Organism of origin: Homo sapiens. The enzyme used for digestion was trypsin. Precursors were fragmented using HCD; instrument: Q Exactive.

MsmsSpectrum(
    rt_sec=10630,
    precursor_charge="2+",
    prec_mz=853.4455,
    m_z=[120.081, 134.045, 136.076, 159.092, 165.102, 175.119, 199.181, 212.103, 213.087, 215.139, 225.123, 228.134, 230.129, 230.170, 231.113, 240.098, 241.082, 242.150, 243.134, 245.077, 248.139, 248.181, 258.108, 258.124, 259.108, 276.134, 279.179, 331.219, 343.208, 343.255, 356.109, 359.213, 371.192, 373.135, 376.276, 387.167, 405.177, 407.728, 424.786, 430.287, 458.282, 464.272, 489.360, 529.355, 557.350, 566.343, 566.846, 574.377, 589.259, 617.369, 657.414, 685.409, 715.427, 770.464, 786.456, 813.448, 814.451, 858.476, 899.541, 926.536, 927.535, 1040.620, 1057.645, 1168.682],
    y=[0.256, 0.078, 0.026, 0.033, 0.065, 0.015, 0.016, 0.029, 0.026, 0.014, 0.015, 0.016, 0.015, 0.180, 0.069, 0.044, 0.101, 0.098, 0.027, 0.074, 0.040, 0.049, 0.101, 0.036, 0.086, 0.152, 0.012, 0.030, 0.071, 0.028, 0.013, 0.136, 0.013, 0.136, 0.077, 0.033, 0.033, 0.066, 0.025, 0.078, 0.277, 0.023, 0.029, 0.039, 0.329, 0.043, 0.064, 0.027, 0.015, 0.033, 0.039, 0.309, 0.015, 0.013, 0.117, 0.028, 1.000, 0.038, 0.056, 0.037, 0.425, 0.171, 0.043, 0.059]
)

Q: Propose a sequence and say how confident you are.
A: [TMT6plex]-EVVQEILQFQED
Estimated confidence: very strong, 99%

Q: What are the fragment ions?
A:
ion	m/z
Imm-F	120.081
y1	134.045
EI-CO internal	215.139
EI-H2O internal	225.123
VQ internal	228.134
intact tag	230.170
QE-H2O internal	240.098
LQ internal	242.150
EI internal	243.134
y2-H2O	245.077
QF-CO internal	248.139
QE internal	258.108
QF internal	276.134
a1	331.219
b1	359.213
QEI internal	371.192
y3-H2O	373.135
FQE-H2O internal	387.167
FQE internal	405.177
a2	430.287
b2	458.282
a3	529.355
b3	557.350
a4	657.414
b4	685.409
a5	786.456
b5	814.451
a6	899.541
b6	927.535
b7	1040.620
b8	1168.682

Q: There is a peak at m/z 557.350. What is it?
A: At m/z 557.350: b3, corresponding to the first 3 residues (EVV), charge 1+.

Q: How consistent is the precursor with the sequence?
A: That is an error of -0.5 ppm, since the calculated m/z is 853.4459.